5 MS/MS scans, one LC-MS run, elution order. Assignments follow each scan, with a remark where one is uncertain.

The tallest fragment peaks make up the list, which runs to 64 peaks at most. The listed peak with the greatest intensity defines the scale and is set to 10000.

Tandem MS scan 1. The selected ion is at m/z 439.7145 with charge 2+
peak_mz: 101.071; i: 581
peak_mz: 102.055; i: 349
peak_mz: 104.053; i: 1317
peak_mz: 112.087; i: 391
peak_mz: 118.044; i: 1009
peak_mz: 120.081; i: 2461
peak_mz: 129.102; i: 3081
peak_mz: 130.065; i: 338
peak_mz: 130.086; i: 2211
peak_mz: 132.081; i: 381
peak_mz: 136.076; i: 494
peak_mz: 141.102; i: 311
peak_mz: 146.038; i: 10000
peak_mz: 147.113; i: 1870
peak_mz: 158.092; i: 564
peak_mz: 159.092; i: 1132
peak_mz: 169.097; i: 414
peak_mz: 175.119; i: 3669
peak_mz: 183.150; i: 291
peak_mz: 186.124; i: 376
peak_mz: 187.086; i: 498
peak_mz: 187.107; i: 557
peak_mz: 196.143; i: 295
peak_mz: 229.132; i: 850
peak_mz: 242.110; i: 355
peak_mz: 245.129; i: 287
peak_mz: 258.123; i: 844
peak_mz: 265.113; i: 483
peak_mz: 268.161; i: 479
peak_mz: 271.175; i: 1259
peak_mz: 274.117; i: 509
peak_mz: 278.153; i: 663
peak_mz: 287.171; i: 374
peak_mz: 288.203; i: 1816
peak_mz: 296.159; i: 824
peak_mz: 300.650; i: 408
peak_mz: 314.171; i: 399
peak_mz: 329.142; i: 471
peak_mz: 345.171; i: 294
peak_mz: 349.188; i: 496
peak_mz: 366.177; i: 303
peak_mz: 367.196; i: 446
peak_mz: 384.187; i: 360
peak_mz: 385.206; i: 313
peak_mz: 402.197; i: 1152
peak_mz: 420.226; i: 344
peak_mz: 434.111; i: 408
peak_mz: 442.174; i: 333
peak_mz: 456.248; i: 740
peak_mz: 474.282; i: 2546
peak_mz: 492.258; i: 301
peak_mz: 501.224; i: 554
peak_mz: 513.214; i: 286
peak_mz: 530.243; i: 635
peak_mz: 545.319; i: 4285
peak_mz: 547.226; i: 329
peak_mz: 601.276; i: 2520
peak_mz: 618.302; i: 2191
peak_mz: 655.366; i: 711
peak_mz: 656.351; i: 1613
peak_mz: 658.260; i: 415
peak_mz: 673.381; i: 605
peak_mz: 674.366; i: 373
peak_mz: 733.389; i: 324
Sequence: none found

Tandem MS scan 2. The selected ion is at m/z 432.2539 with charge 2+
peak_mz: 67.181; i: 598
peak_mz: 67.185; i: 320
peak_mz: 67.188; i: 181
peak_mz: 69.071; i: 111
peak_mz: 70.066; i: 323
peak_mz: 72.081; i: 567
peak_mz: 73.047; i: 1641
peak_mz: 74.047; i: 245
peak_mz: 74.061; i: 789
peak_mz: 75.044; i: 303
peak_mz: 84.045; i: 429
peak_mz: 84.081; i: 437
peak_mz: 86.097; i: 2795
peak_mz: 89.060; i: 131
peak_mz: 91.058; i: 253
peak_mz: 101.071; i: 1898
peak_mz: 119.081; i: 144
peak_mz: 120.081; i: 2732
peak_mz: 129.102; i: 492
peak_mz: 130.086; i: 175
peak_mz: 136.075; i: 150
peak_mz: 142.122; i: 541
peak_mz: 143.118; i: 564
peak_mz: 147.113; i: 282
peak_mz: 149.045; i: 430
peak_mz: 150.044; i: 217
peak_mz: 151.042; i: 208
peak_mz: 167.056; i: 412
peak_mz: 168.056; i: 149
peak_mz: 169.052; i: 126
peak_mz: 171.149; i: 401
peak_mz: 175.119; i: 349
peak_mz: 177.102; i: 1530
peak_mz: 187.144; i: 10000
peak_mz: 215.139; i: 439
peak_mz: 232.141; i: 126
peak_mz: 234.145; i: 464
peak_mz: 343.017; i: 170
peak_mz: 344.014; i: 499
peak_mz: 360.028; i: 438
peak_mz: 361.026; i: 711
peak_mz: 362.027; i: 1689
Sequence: not identified

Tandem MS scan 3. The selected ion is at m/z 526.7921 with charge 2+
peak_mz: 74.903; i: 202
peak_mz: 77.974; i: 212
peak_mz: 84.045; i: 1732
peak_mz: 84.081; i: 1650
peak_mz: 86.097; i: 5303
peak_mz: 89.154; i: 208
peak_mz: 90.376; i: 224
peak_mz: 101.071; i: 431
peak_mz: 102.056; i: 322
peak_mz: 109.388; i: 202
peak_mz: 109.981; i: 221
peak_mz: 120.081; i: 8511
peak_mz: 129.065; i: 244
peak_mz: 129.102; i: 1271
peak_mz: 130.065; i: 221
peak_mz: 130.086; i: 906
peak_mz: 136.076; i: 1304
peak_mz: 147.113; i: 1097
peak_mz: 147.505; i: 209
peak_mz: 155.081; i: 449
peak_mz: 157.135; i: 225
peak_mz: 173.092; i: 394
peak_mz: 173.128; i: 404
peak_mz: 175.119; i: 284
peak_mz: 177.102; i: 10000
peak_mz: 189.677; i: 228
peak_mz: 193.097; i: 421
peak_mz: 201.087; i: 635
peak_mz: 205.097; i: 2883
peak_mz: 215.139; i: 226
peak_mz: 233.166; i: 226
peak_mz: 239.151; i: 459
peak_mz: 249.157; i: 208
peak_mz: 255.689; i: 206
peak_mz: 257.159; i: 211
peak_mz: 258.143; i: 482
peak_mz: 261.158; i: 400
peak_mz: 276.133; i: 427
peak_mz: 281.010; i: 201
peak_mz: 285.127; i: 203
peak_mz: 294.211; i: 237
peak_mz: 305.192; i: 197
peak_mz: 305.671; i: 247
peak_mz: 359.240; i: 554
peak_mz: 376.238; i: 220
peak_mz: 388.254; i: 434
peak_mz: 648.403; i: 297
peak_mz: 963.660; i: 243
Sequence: GFAEFLLQK
Assignment confidence: 0.60
Marked peaks:
peak_mz: 74.903; i: 202; assignment: none
peak_mz: 77.974; i: 212; assignment: none
peak_mz: 84.045; i: 1732; assignment: imm. E-H2O
peak_mz: 84.081; i: 1650; assignment: imm. K-NH3
peak_mz: 86.097; i: 5303; assignment: imm. L/I
peak_mz: 89.154; i: 208; assignment: none
peak_mz: 90.376; i: 224; assignment: none
peak_mz: 101.071; i: 431; assignment: imm. Q
peak_mz: 102.056; i: 322; assignment: imm. E
peak_mz: 109.388; i: 202; assignment: none
peak_mz: 109.981; i: 221; assignment: none
peak_mz: 120.081; i: 8511; assignment: imm. F
peak_mz: 129.065; i: 244; assignment: none
peak_mz: 129.102; i: 1271; assignment: y1-H2O
peak_mz: 130.065; i: 221; assignment: none
peak_mz: 130.086; i: 906; assignment: y1-NH3
peak_mz: 136.076; i: 1304; assignment: none
peak_mz: 147.113; i: 1097; assignment: y1
peak_mz: 147.505; i: 209; assignment: none
peak_mz: 155.081; i: 449; assignment: none
peak_mz: 157.135; i: 225; assignment: none
peak_mz: 173.092; i: 394; assignment: internal-AE-CO
peak_mz: 173.128; i: 404; assignment: none
peak_mz: 175.119; i: 284; assignment: none
peak_mz: 177.102; i: 10000; assignment: a2
peak_mz: 189.677; i: 228; assignment: none
peak_mz: 193.097; i: 421; assignment: none
peak_mz: 201.087; i: 635; assignment: internal-AE
peak_mz: 205.097; i: 2883; assignment: b2
peak_mz: 215.139; i: 226; assignment: none
peak_mz: 233.166; i: 226; assignment: internal-FL-CO
peak_mz: 239.151; i: 459; assignment: none
peak_mz: 249.157; i: 208; assignment: none
peak_mz: 255.689; i: 206; assignment: none
peak_mz: 257.159; i: 211; assignment: y2-H2O
peak_mz: 258.143; i: 482; assignment: y2-NH3
peak_mz: 261.158; i: 400; assignment: internal-FL
peak_mz: 276.133; i: 427; assignment: b3
peak_mz: 281.010; i: 201; assignment: none
peak_mz: 285.127; i: 203; assignment: none
peak_mz: 294.211; i: 237; assignment: none
peak_mz: 305.192; i: 197; assignment: none
peak_mz: 305.671; i: 247; assignment: none
peak_mz: 359.240; i: 554; assignment: none
peak_mz: 376.238; i: 220; assignment: none
peak_mz: 388.254; i: 434; assignment: y3
peak_mz: 648.403; i: 297; assignment: y5
peak_mz: 963.660; i: 243; assignment: none

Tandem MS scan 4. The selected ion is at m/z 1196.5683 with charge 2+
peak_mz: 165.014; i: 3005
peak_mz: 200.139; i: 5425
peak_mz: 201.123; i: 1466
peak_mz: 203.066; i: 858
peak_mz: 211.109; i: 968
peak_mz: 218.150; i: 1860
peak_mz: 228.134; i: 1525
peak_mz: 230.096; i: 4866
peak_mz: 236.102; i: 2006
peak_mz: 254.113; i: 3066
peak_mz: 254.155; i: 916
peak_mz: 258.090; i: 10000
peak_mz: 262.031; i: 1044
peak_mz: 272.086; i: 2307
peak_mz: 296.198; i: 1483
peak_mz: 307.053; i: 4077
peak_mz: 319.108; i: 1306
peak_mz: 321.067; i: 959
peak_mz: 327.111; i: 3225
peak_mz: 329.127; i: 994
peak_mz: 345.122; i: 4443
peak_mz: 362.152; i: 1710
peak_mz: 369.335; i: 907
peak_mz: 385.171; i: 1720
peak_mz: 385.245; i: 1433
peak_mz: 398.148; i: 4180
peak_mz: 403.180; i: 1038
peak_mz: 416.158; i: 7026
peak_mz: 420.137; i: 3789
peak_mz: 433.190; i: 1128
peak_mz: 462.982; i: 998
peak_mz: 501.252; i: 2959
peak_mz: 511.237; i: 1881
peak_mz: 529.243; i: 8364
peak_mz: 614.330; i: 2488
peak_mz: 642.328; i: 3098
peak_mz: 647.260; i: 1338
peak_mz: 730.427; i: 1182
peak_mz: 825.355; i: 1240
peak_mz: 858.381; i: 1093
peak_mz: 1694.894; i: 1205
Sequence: none found

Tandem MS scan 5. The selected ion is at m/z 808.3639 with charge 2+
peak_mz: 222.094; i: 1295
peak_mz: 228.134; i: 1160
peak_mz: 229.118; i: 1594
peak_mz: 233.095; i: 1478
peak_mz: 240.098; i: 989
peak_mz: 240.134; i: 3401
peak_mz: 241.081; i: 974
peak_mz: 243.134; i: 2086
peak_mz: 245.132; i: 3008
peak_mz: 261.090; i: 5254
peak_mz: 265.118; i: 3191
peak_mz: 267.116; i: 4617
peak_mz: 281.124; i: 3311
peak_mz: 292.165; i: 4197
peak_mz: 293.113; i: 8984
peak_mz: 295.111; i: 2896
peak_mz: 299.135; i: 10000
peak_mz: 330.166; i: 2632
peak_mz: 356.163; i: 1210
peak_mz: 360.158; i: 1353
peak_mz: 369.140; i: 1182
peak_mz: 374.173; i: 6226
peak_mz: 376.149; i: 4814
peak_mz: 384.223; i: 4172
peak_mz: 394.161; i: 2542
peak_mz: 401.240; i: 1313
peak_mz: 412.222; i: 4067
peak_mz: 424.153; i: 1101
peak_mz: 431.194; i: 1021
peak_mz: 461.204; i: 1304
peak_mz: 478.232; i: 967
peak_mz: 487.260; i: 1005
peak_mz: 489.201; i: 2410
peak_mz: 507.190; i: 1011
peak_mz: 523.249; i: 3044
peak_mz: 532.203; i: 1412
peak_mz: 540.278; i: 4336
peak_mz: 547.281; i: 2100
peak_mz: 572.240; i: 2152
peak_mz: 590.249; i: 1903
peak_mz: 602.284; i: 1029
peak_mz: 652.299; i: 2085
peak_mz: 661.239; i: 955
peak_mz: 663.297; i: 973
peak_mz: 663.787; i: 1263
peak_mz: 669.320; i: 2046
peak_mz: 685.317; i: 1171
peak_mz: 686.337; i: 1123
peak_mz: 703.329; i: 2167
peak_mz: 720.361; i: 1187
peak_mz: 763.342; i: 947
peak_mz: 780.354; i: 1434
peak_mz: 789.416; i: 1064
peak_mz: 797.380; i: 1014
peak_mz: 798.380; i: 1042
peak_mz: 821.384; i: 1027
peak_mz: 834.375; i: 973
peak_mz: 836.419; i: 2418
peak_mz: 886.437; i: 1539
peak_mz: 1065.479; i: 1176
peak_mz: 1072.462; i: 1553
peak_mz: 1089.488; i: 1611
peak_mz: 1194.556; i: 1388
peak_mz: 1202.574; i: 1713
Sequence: RSAPAAEDDLGAEEAN
Assignment confidence: 0.55
Marked peaks:
peak_mz: 222.094; i: 1295; assignment: none
peak_mz: 228.134; i: 1160; assignment: none
peak_mz: 229.118; i: 1594; assignment: none
peak_mz: 233.095; i: 1478; assignment: none
peak_mz: 240.098; i: 989; assignment: none
peak_mz: 240.134; i: 3401; assignment: none
peak_mz: 241.081; i: 974; assignment: none
peak_mz: 243.134; i: 2086; assignment: none
peak_mz: 245.132; i: 3008; assignment: none
peak_mz: 261.090; i: 5254; assignment: none
peak_mz: 265.118; i: 3191; assignment: none
peak_mz: 267.116; i: 4617; assignment: none
peak_mz: 281.124; i: 3311; assignment: none
peak_mz: 292.165; i: 4197; assignment: none
peak_mz: 293.113; i: 8984; assignment: none
peak_mz: 295.111; i: 2896; assignment: none
peak_mz: 299.135; i: 10000; assignment: none
peak_mz: 330.166; i: 2632; assignment: none
peak_mz: 356.163; i: 1210; assignment: none
peak_mz: 360.158; i: 1353; assignment: none
peak_mz: 369.140; i: 1182; assignment: none
peak_mz: 374.173; i: 6226; assignment: none
peak_mz: 376.149; i: 4814; assignment: none
peak_mz: 384.223; i: 4172; assignment: none
peak_mz: 394.161; i: 2542; assignment: none
peak_mz: 401.240; i: 1313; assignment: none
peak_mz: 412.222; i: 4067; assignment: none
peak_mz: 424.153; i: 1101; assignment: none
peak_mz: 431.194; i: 1021; assignment: none
peak_mz: 461.204; i: 1304; assignment: none
peak_mz: 478.232; i: 967; assignment: none
peak_mz: 487.260; i: 1005; assignment: none
peak_mz: 489.201; i: 2410; assignment: none
peak_mz: 507.190; i: 1011; assignment: none
peak_mz: 523.249; i: 3044; assignment: none
peak_mz: 532.203; i: 1412; assignment: none
peak_mz: 540.278; i: 4336; assignment: none
peak_mz: 547.281; i: 2100; assignment: none
peak_mz: 572.240; i: 2152; assignment: y6-H2O
peak_mz: 590.249; i: 1903; assignment: y6
peak_mz: 602.284; i: 1029; assignment: none
peak_mz: 652.299; i: 2085; assignment: none
peak_mz: 661.239; i: 955; assignment: none
peak_mz: 663.297; i: 973; assignment: none
peak_mz: 663.787; i: 1263; assignment: none
peak_mz: 669.320; i: 2046; assignment: none
peak_mz: 685.317; i: 1171; assignment: y7-H2O
peak_mz: 686.337; i: 1123; assignment: none
peak_mz: 703.329; i: 2167; assignment: y7
peak_mz: 720.361; i: 1187; assignment: none
peak_mz: 763.342; i: 947; assignment: none
peak_mz: 780.354; i: 1434; assignment: b8-H2O
peak_mz: 789.416; i: 1064; assignment: none
peak_mz: 797.380; i: 1014; assignment: none
peak_mz: 798.380; i: 1042; assignment: b8
peak_mz: 821.384; i: 1027; assignment: none
peak_mz: 834.375; i: 973; assignment: none
peak_mz: 836.419; i: 2418; assignment: none
peak_mz: 886.437; i: 1539; assignment: none
peak_mz: 1065.479; i: 1176; assignment: b11-H2O
peak_mz: 1072.462; i: 1553; assignment: none
peak_mz: 1089.488; i: 1611; assignment: none
peak_mz: 1194.556; i: 1388; assignment: none
peak_mz: 1202.574; i: 1713; assignment: none

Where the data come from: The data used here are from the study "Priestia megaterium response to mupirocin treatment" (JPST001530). The material is from Priestia megaterium NBRC 15308 = ATCC 14581. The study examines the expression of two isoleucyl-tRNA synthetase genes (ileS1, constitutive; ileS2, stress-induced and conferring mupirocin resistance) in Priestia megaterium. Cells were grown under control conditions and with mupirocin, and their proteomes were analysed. enzyme=trypsin. Which instrument? Q Exactive.